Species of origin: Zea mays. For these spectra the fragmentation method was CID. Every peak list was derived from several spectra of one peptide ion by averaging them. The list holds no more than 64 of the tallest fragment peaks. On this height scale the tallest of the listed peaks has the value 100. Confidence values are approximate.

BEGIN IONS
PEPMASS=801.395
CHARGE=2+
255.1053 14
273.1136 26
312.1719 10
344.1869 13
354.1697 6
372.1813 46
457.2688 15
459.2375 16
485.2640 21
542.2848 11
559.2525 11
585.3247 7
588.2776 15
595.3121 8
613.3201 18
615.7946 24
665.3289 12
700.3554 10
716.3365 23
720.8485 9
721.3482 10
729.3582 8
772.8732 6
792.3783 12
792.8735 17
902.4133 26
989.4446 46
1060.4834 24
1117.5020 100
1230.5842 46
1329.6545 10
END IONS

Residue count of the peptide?
Length: 14 residues.

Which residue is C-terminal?
Arginine, i.e. R.

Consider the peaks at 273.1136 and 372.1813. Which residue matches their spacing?
Delta = 99.0677; match: valine (V) (residue mass 99.0684).

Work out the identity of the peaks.
b3-H2O (255.11) | b3 (273.11) | y2 (312.17) | a4 (344.19) | b4-H2O (354.17) | b4 (372.18) | a5 (457.27) | y3 (459.24) | b5 (485.26) | b6 (542.28) | y9 2+ (559.25) | a7 (585.32) | y4 (588.28) | b7-H2O (595.31) | b7 (613.32) | y10 2+ (615.79) | y11 2+ (665.33) | b8 (700.36) | y5 (716.34) | y12-NH3 2+ (720.85) | y12-NH3 2+ iso1 (721.35) | y12 2+ (729.36) | y13 2+ (772.87) | precursor-H2O 2+ (792.38) | precursor-NH3 2+ (792.87) | y6 (902.41) | y7 (989.44) | y8 (1060.48) | y9 (1117.50) | y10 (1230.58) | y11 (1329.65)

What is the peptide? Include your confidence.
GSQVLGASWQEFHR
Confidence: 99%

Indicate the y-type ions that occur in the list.
y2, y3, y4, y5, y6, y7, y8, y9, y10, y11, y12 and y13.

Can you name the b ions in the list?
b3, b4, b5, b6, b7 and b8.

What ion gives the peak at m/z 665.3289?
The m/z 665.3289 peak is y11 2+, meaning the last 11 residues (VLGASWQEFHR), charge 2+.

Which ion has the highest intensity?
Ion: y9. m/z: 1117.5020. Corresponds to the last 9 residues (GASWQEFHR), charge 1+.